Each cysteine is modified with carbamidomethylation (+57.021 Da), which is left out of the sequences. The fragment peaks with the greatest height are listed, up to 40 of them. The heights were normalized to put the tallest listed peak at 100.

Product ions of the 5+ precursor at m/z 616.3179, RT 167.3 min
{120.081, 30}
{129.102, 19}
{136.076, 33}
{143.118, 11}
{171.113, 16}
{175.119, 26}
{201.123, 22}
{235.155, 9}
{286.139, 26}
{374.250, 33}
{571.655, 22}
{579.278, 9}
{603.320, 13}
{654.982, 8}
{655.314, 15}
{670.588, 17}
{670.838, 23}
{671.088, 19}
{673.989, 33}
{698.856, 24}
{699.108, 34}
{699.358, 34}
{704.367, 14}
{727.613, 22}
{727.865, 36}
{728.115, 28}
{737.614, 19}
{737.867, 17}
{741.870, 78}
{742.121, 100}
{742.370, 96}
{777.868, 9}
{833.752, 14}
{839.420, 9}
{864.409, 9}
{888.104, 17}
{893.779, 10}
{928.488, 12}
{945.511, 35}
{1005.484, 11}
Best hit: LGDLYEEEMRELRRQVDQLTNDKAR
Certainty: fairly confident, 90%
Modified residues: none | Elemental formula: C128H213N41O45S | Matched intensity: 26% | Bond coverage: 10 of 24 | Protein match: Vimentin (VIM, P08670) | Location: 146-170 | Residues whose order the peaks leave open: L1-G2, E6-E11, L12-D17, Q18-L19, N21-D22, K23-A24
Assignments:
175.119 → y1
374.250 → y3
603.320 → y5
704.367 → y6
945.511 → y8
571.655 → y14(3+)
839.420 → y20(3+)
893.779 → y21(3+)
171.113 → b2
286.139 → b3
928.488 → y8-NH3
143.118 → a2
136.076 → imm(Y)

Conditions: The specimen is from Homo sapiens. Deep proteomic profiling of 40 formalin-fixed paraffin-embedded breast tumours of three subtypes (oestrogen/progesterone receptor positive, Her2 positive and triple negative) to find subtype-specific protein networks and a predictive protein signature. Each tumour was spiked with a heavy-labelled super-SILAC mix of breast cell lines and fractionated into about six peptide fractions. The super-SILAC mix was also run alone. Recorded for this sample: material: breast tumour tissue (FFPE) spiked with super-SILAC mix. The digestion used trypsin. The fragments were produced by HCD.